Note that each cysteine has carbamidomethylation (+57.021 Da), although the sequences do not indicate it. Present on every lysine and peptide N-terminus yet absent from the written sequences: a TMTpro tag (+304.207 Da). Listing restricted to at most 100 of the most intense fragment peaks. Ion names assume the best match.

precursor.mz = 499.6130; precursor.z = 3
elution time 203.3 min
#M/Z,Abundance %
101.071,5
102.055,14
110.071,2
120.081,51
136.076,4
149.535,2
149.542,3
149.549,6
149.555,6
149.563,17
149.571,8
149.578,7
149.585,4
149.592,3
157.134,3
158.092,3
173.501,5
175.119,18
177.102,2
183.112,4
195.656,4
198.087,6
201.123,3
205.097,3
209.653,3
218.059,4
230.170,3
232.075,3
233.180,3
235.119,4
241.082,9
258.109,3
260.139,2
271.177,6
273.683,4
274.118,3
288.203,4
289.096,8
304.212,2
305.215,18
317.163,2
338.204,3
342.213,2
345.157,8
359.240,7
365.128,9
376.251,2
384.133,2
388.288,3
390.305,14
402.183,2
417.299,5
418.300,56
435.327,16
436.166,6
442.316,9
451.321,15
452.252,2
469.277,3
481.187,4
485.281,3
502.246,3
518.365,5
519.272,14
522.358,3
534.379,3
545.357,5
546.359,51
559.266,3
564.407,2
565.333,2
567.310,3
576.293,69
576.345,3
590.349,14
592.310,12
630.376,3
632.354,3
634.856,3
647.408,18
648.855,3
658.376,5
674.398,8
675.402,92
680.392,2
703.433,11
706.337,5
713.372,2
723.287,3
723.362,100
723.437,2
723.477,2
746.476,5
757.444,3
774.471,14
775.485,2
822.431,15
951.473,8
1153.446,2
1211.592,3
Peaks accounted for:
101.071 → Q immonium
102.055 → E immonium
120.081 → F immonium
158.092 → y1-NH3
175.119 → y1
177.102 → FG-CO internal
205.097 → FG internal
218.059 → GC internal
232.075 → CA internal
258.109 → QE internal
260.139 → y4++
271.177 → y2-NH3
288.203 → y2
289.096 → GCA internal
305.215 → tag ion
342.213 → y3-NH3
359.240 → y3
365.128 → FGC internal
390.305 → a1
402.183 → GCAI internal
418.300 → b1
436.166 → FGCA internal
502.246 → y4-NH3
518.365 → a2
519.272 → y4
546.359 → b2
559.266 → y5-NH3
576.293 → y5
647.408 → a3
658.376 → b3-NH3
675.402 → b3
706.337 → y6-NH3
723.362 → y6
746.476 → a4
757.444 → b4-NH3
774.471 → b4
822.431 → y7
951.473 → y8
Candidate sequences:
#1 LQEVFGCAIR	99%
Modifications: only the fixed ones; Elemental formula: C60[13C]7H110N16[15N]2O18S; Precursor mass error: +2.0 ppm; Share of listed intensity explained: 69%; Bonds covered: 9 of 9; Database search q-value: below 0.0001; Protein: Arginine--tRNA ligase, cytoplasmic (Rars1, Q9D0I9); Protein's organism: Mus musculus; Stretches of unproven order: none

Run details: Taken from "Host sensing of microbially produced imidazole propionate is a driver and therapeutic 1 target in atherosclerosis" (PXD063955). Derived from Mus musculus. Cleavage enzyme: trypsin. Instrument = Orbitrap Fusion; fragmentation = HCD.